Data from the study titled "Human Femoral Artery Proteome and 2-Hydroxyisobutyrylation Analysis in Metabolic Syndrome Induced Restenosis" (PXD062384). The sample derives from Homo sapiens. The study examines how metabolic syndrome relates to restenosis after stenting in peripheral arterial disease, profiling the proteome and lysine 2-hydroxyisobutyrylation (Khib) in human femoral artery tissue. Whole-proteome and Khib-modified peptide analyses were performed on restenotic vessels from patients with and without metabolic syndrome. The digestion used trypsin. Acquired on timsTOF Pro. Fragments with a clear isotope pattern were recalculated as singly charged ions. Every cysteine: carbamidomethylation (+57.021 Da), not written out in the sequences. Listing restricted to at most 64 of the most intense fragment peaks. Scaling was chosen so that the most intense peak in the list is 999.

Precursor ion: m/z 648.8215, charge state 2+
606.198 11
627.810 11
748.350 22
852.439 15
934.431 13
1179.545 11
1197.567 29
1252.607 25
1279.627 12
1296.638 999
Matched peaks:
y10-H2O: 1179.545
y10: 1197.567
prec: 1296.638
Proposed sequence: VPVYETPAGWR with a sodium ion in place of a proton (+21.982 Da) (unlocalised)
ID confidence: 35%